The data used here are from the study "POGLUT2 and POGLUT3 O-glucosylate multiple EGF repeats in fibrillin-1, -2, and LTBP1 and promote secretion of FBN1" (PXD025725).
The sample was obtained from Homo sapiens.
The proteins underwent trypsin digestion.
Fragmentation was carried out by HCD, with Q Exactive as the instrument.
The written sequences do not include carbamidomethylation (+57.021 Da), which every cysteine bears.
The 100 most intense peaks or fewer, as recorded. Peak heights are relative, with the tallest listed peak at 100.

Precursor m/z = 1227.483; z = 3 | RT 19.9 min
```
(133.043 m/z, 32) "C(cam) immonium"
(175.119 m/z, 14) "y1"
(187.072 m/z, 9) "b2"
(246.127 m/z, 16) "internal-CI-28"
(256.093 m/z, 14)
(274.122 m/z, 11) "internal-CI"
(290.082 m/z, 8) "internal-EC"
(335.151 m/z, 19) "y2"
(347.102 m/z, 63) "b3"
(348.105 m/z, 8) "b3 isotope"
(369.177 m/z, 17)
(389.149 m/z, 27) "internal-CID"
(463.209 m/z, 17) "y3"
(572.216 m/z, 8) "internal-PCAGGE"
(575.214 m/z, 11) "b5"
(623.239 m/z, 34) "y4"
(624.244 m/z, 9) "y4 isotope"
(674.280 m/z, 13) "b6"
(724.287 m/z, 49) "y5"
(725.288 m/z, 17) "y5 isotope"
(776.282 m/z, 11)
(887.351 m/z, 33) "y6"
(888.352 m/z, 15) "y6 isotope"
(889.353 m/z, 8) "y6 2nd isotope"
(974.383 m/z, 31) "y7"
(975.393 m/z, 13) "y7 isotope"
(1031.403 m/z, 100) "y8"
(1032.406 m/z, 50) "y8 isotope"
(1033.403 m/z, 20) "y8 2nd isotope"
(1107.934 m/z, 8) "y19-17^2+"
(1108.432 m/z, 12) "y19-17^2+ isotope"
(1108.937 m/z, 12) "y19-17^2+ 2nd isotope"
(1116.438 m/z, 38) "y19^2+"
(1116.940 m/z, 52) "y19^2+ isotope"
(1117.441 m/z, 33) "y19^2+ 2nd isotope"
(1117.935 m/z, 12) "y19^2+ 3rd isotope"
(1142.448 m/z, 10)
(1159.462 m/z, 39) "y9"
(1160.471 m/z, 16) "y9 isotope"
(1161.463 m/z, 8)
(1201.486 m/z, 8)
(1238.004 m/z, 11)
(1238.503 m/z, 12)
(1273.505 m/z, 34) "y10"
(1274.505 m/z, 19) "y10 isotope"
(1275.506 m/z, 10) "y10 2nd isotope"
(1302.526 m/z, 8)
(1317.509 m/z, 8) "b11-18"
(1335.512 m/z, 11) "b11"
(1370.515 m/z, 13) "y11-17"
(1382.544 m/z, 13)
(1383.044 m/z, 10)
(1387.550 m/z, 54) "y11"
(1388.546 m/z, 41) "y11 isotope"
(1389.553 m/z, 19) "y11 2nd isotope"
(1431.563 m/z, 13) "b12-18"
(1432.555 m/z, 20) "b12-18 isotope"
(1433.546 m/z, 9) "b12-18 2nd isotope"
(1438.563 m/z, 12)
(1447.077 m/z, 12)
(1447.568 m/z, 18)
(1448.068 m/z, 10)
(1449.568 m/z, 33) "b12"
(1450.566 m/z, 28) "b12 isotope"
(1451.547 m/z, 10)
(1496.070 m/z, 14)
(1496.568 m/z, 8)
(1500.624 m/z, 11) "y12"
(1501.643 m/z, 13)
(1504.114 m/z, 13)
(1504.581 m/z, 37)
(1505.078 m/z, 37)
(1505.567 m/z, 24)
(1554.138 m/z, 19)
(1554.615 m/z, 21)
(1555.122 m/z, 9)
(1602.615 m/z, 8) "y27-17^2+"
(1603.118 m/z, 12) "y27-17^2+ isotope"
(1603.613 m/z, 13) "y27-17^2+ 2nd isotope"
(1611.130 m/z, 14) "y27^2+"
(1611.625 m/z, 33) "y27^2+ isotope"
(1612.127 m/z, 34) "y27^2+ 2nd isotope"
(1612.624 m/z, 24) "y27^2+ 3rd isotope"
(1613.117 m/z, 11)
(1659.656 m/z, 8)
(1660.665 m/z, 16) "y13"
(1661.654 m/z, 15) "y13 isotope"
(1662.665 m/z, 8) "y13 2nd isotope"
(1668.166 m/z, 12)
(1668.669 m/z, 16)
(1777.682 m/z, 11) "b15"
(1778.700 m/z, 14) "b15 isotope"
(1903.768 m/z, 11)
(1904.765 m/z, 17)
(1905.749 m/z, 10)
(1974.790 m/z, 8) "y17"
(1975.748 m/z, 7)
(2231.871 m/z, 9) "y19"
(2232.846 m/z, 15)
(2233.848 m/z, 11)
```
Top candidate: GECIDVDECEKNPCAGGECINNQGSYTCQCR
Match probability: 99%
Other possibilities: nothing close
Mods: only the fixed ones
Bonds covered: 22 of 30
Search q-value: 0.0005
Source protein: Fibrillin-1 (FBN1, P35555)
Protein positions: 486-516
Protein's organism: Homo sapiens
Measured neutral mass: 3679.427 Da
Order not fixed by the main ion series: G1-E2, D7-K11, P13-C14, G16-E18